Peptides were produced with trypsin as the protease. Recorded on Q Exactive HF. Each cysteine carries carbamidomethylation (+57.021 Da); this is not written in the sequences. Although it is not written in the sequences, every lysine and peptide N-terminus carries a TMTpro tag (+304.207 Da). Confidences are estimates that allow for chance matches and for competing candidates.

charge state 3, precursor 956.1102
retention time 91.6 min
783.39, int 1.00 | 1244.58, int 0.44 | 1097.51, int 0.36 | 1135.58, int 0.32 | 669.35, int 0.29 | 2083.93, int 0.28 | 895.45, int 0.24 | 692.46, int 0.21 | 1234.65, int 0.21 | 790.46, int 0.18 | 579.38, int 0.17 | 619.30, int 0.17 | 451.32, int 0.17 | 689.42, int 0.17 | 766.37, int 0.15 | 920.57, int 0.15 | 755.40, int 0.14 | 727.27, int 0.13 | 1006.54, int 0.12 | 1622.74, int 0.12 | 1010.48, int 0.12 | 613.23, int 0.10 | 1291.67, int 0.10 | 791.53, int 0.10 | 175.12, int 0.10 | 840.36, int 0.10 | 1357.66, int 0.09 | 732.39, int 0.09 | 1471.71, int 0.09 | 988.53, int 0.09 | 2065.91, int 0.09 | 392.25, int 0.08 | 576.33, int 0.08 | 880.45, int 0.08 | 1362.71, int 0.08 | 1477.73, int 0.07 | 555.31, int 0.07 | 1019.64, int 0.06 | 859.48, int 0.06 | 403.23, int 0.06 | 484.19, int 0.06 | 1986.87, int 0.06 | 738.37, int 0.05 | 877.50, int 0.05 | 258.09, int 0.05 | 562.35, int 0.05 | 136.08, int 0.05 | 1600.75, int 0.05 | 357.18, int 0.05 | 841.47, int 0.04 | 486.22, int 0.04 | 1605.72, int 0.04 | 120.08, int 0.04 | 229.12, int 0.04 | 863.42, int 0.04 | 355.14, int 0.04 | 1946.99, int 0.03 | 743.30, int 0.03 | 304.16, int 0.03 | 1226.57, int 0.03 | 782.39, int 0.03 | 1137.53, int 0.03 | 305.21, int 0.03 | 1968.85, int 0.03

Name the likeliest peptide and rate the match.
SYNNPPCEENLFSDYISEVER
Posterior probability: 0.99

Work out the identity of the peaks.
F immonium 120.08
Y immonium 136.08
y1 175.12
int EV 229.12
int PC 258.09
y2 304.16
cleaved tag 305.21
int PPC 355.14
int ENL 357.18
b1 392.25
y3 403.23
int PPCE 484.19
int EENL 486.22
b2 555.31
int PPCEE 613.23
y5 619.30
b3 669.35
int PPCEEN 727.27
y6 732.39
int PCEENL 743.30
a4 755.40
b4-NH3 766.37
b4 783.39
b5-NH3 863.42
b5 880.45
y7 895.45
y8 1010.48
y9 1097.51
b7 1137.53
y10-H2O 1226.57
y10 1244.58
y11 1357.66
y12 1471.71
y13 1600.75
b11-NH3 1605.72
b11 1622.74
y16-H2O 1968.85
y16 1986.87
y17-H2O 2065.91
y17 2083.93